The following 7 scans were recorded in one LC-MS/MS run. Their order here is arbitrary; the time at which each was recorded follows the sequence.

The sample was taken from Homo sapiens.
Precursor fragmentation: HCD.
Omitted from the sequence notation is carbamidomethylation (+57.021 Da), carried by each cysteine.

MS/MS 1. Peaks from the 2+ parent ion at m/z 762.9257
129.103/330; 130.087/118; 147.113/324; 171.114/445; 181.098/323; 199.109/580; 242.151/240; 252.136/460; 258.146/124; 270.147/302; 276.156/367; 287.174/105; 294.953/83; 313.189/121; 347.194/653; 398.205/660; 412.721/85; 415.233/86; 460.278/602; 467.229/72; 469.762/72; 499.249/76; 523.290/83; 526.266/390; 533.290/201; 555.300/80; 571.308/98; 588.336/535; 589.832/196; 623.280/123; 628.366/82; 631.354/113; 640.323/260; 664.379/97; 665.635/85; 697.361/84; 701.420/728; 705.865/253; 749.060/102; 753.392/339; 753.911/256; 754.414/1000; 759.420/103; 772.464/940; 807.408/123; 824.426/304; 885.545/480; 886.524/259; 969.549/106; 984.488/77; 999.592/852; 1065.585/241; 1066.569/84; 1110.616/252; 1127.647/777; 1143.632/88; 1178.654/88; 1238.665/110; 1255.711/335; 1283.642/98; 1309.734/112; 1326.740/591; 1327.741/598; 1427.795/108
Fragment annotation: 754.414 prec-NH3^2; 772.464 y7; 999.592 y9; 1127.647 y10; 701.420 y6; 398.205 b4; 347.194 y3; 460.278 y4; 1327.741 y12 isotope; 1326.740 y12; 199.109 b2; 588.336 y5; 885.545 y8; 252.136 b3-H2O; 171.114 a2; 526.266 b5; 276.156 y2; 753.392 b7; 1255.711 y11; 129.103 y1-H2O; 147.113 y1; 181.098 b2-H2O; 824.426 b8; 270.147 b3; 753.911 prec-H2O^2; 1110.616 y10-NH3; 1065.585 b10; 242.151 a3; 258.146 y2-H2O; 623.280 b6-NH3; 807.408 b8-NH3; 313.189 int(ALQ); 130.087 y1-NH3; 1309.734 y12-NH3; 1238.665 y11-NH3; 1427.795 y13; 571.308 y5-NH3; 1178.654 b11; 628.366 y11^2
Suggested sequence: PTAQQNLALQLAEK - secure
tR = 44.2 min

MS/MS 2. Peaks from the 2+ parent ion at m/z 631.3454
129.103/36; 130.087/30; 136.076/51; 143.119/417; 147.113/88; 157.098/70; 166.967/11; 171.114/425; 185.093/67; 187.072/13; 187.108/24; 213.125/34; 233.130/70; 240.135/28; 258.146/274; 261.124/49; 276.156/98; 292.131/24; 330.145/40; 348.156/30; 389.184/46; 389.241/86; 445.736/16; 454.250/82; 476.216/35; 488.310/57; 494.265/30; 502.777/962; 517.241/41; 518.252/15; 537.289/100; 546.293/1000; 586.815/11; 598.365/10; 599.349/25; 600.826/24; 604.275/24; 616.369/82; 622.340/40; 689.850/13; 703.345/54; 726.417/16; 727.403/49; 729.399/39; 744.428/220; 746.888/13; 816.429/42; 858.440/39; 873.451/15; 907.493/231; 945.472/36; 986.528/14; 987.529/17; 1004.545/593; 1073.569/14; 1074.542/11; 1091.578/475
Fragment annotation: 546.293 y9^2; 502.777 y8^2; 1004.545 y8; 1091.578 y9; 171.114 b2; 143.119 a2; 258.146 b3; 907.493 y7; 744.428 y6; 537.289 y9-H2O^2; 276.156 y2; 147.113 y1; 389.241 y3; 454.250 y7^2; 616.369 y5; 157.098 int(SP-CO); 233.130 int(PY-CO); 185.093 int(SP); 488.310 y4; 136.076 immonium Y; 261.124 int(PY); 727.403 y6-NH3; 389.184 int(PYQ); 517.241 int(PYQQ); 622.340 prec-H2O^2; 330.145 int(SPY-H2O); 729.399 int(PYQQVI); 129.103 y1-H2O; 476.216 int(SPYQ); 494.265 y8-NH3^2; 348.156 int(SPY); 130.087 y1-NH3; 240.135 b3-H2O; 292.131 int(YQ); 187.108 int(VS); 987.529 b9 isotope; 445.736 y7-NH3^2; 726.417 y6-H2O; 873.451 b8; 986.528 b9; 1073.569 y9-H2O; 1074.542 y9-NH3
Suggested sequence: AVSPYQQVIEK - secure
tR = 36.6 min

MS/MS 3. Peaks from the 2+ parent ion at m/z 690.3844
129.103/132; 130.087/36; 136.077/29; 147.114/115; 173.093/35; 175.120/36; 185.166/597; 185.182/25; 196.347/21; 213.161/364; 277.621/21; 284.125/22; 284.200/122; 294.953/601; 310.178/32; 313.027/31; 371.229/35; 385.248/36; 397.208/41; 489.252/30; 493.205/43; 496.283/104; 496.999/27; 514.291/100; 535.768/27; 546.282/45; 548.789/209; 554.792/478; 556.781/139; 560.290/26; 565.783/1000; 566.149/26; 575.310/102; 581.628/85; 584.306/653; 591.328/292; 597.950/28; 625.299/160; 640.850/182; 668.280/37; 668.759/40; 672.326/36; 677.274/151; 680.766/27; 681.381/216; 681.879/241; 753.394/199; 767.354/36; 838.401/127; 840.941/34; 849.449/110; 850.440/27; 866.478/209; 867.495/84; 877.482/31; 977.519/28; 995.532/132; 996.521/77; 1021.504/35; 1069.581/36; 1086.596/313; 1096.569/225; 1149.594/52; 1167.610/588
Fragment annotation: 584.306 y10^2; 185.166 a2; 1167.610 y10; 213.161 b2; 681.879 prec-NH3^2; 1096.569 y9; 681.381 prec-H2O^2; 548.789 y9^2; 866.478 y7; 753.394 y6; 640.850 y11^2; 625.299 y5; 129.103 y1-H2O; 995.532 y8; 284.200 b3; 147.114 y1; 849.449 y7-NH3; 496.283 b5-H2O; 514.291 b5; 1149.594 y10-H2O; 397.208 y3; 385.248 b4; 130.087 y1-NH3; 173.093 int(AT); 371.229 int(ELK); 310.178 y2; 136.077 immonium Y; 977.519 y8-H2O
Suggested sequence: VIATELKNNSYK - secure
tR = 34.6 min

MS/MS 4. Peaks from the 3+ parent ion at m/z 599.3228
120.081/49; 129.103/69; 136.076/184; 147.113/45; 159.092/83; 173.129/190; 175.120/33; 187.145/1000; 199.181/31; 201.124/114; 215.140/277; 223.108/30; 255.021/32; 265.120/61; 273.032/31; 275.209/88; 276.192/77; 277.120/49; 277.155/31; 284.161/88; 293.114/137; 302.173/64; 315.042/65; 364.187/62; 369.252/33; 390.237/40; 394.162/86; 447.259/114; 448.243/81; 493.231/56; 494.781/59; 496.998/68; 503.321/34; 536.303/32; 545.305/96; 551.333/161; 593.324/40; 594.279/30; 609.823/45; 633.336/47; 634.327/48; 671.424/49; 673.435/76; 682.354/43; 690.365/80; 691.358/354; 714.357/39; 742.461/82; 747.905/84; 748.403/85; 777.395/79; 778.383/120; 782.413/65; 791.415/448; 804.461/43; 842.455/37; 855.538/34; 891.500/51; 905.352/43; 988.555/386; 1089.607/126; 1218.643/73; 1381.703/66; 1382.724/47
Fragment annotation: 187.145 a2; 791.415 y14^2; 988.555 y9; 691.358 y12^2; 215.140 b2; 173.129 int(LS-CO); 136.076 immonium Y; 293.114 int(YE); 1089.607 y10; 201.124 int(LS); 545.305 y10^2; 275.209 y2; 284.161 b3-H2O; 394.162 int(YET); 748.403 y13^2 isotope; 747.905 y13^2; 673.435 y6; 1218.643 y11; 129.103 y1-H2O; 1381.703 y12; 782.413 y14-H2O^2; 302.173 b3; 364.187 int(SIY); 265.120 int(YE-CO); 494.781 y9^2; 493.231 int(SIYE); 891.500 y8; 609.823 y11^2; 147.113 y1; 804.461 y7; 682.354 y12-H2O^2; 593.324 prec-H2O^3; 390.237 y3; 503.321 y4; 536.303 y10-H2O^2; 277.155 int(IY)
Suggested sequence: TLSIYETPSMGLLDKK - secure
tR = 50.5 min

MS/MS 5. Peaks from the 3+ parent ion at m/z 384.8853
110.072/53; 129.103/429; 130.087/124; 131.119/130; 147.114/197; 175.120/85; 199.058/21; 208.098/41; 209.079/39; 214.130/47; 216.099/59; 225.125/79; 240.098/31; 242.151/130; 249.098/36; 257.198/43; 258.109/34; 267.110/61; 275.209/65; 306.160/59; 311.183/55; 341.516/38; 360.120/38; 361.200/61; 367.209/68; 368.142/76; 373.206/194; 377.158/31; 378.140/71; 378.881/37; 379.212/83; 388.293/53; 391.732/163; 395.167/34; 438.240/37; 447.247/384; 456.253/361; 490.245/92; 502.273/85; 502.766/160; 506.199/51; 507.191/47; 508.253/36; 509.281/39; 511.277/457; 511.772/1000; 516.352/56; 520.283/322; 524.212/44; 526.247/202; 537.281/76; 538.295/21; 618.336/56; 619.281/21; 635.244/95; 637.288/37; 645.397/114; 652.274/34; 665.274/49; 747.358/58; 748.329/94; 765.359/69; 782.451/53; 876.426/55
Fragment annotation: 511.772 y8-NH3^2; 511.277 y8-H2O^2; 129.103 y1-H2O; 447.247 y7-H2O^2; 456.253 y7^2; 520.283 y8^2; 147.114 y1; 391.732 y6^2; 242.151 b2; 130.087 y1-NH3; 645.397 y5; 748.329 b6-NH3; 490.245 b4-H2O; 379.212 prec-NH3^3; 225.125 b2-NH3; 765.359 b6; 275.209 y2; 267.110 int(EH); 516.352 y4; 388.293 y3; 782.451 y6; 110.072 immonium H; 524.212 int(QEHE); 257.198 y2-H2O; 378.881 prec-H2O^3; 249.098 int(EH-H2O); 508.253 b4; 395.167 int(QEH); 258.109 int(QE); 240.098 int(QE-H2O); 377.158 int(QEH-H2O); 619.281 b5-H2O
Suggested sequence: LQEHEQIKK - secure
tR = 21.7 min

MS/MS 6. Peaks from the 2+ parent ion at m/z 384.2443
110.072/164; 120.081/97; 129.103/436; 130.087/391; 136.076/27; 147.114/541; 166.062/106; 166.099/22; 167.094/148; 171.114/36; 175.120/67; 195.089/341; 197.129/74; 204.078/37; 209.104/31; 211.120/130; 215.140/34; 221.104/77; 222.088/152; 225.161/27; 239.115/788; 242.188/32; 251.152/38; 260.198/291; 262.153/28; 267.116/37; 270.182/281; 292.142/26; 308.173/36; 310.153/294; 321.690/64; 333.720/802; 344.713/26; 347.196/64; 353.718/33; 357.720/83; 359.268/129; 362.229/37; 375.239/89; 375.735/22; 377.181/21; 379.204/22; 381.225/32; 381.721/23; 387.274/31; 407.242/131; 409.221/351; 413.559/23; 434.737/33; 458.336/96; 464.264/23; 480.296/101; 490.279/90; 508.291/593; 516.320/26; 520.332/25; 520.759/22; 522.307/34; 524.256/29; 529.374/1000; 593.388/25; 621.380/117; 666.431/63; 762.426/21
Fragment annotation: 529.374 y5; 333.720 y6^2; 239.115 b2; 508.291 b5; 147.114 y1; 129.103 y1-H2O; 130.087 y1-NH3; 409.221 b4; 310.153 b3; 260.198 y2; 270.182 int(AVV); 110.072 immonium H; 407.242 int(HAVV); 211.120 a2; 359.268 y3; 621.380 b6; 480.296 a5; 458.336 y4; 490.279 b5-H2O; 375.239 prec-H2O^2; 221.104 b2-H2O; 666.431 y6; 171.114 int(AV); 308.173 int(HAV); 242.188 y2-H2O; 381.225 a4; 209.104 int(HA); 292.142 b3-H2O; 375.735 prec-NH3^2
Suggested sequence: THAVVIK - secure
tR = 29.8 min

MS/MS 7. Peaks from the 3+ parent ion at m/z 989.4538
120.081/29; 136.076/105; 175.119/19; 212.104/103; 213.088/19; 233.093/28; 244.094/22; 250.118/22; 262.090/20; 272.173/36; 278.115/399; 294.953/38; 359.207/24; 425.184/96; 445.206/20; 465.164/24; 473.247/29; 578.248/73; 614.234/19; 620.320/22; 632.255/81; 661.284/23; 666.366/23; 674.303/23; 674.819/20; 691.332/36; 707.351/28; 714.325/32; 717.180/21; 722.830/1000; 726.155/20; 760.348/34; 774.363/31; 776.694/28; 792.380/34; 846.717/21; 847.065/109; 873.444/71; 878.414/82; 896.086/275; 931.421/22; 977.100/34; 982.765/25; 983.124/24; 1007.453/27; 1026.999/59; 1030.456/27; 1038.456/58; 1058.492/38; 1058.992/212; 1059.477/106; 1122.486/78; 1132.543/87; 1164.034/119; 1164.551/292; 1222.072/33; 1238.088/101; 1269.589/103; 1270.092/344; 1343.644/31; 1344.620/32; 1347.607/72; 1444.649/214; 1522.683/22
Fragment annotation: 722.830 y13^2; 1444.649 y13; 878.414 y8; 1122.486 y10; 578.248 b5; 1347.607 y12; 873.444 b8-H2O; 1038.456 y19^2; 272.173 y2; 691.332 b6; 792.380 b7; 774.363 b7-H2O; 120.081 immonium F; 473.247 y4; 707.351 y6; 1007.453 y9; 359.207 y3; 465.164 b4; 674.303 y12^2; 1522.683 b14; 620.320 y5; 175.119 y1
Suggested sequence: SDFDLLTVSETANEPPQDEGNSFNSPR - secure
tR = 53.2 min